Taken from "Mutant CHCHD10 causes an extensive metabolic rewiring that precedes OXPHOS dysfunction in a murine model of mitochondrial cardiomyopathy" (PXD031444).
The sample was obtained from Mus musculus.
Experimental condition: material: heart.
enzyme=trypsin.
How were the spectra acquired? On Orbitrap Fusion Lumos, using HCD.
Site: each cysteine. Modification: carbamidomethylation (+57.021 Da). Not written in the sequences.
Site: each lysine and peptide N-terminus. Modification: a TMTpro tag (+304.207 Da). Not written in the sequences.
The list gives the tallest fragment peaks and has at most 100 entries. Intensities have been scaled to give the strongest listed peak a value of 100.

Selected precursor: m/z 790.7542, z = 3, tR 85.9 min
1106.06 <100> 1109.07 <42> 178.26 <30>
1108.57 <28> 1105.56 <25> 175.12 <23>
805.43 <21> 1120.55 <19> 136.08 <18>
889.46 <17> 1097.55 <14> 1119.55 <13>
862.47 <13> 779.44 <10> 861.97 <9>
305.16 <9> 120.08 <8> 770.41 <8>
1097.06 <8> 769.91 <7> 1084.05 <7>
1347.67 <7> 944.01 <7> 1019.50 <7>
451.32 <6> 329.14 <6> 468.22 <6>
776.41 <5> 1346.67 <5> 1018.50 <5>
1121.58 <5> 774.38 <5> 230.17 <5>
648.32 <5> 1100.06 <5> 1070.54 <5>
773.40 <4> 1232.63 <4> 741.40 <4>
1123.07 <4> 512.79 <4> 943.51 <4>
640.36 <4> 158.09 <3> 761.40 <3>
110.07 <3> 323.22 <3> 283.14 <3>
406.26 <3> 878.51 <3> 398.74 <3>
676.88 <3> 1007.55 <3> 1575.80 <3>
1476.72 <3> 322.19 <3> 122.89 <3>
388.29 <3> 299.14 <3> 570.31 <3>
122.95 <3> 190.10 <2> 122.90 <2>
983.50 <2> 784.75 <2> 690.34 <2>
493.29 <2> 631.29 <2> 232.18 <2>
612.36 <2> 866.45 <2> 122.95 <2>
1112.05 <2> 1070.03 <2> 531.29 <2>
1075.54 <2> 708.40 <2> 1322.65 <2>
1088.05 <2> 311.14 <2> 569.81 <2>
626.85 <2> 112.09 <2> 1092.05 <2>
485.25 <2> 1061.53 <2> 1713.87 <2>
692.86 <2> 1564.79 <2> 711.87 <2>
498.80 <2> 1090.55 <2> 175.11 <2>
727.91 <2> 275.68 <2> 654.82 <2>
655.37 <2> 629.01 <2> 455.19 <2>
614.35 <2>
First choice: TSFRVENLTEGAIYYFR
How sure: confident
Mods: only the fixed ones; Precursor error: +2.8 ppm; Share of listed intensity explained: 38%; Bond coverage: 15 of 16; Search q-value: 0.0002; Species: Mus musculus
Fragment assignments:
- 175.12: y1
- 322.19: y2
- 485.25: y3
- 648.32: y4
- 761.40: y5
- 889.46: y7
- 1018.50: y8
- 1119.55: y9
- 1232.63: y10
- 1346.67: y11
- 406.26: b1
- 493.29: b2
- 640.36: b3
- 398.74: b4++
- 512.79: b6++
- 569.81: b7++
- 676.88: b9++
- 741.40: b10++
- 769.91: b11++
- 805.43: b12++
- 861.97: b13++
- 943.51: b14++
- 158.09: y1-NH3
- 305.16: y2-NH3
- 468.22: y3-NH3
- 631.29: y4-NH3
- 1713.87: y14-NH3
- 779.44: b4-NH3
- 878.51: b5-NH3
- 1007.55: b6-NH3
- 784.75: precursor-H2O+++
- 112.09: imm. R-NH3
- 120.08: imm. F
- 136.08: imm. Y
- 770.41: b11++ M+1
- 862.47: b13++ M+1
- 944.01: b14++ M+1
- 1019.50: y8 M+1
- 1347.67: y11 M+1